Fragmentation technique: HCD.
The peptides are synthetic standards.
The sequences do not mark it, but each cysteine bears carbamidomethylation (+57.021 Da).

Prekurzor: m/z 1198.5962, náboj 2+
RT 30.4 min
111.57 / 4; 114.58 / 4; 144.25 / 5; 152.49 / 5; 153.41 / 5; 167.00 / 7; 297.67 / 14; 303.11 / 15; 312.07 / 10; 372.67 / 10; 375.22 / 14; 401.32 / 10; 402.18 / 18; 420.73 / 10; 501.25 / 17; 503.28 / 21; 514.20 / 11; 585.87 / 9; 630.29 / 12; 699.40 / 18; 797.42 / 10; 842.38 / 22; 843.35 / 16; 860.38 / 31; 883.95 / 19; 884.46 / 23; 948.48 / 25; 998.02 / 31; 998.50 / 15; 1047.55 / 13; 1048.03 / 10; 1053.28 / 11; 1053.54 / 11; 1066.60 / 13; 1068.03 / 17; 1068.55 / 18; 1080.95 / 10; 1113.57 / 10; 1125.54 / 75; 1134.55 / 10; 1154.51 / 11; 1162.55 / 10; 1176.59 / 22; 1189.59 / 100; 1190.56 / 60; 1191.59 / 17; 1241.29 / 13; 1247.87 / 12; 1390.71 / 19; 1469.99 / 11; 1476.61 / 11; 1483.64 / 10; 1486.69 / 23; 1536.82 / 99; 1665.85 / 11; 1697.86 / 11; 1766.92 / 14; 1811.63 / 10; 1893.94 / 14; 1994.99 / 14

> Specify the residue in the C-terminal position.
That is lysine (K).

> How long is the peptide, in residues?
The peptide is 22 residues long.

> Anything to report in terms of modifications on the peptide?
No reportable modification.

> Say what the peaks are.
* 303.11 = b3
* 375.22 = y3
* 402.18 = b4
* 501.25 = b5
* 503.28 = y4
* 630.29 = b6
* 699.40 = y6
* 842.38 = b8-H2O
* 843.35 = b8-NH3
* 860.38 = b8
* 883.95 = y16^2
* 884.46 = y16^2+i
* 948.48 = y17^2
* 998.02 = y18^2
* 1047.55 = y19^2
* 1066.60 = y9
* 1068.03 = b20^2
* 1125.54 = b21^2
* 1189.59 = parent-H2O^2
* 1486.69 = b14
* 1536.82 = y14
* 1665.85 = y15
* 1766.92 = y16
* 1893.94 = b18
* 1994.99 = y18

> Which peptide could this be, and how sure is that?
GNMVVETEPSSAQRPNPVQLDK
Certainty: 99%

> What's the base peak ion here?
That peak, m/z 1189.59, is parent-H2O^2: the whole peptide after loss of water.

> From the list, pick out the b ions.
b3, b4, b5, b6, b8, b14, b18, b20 and b21.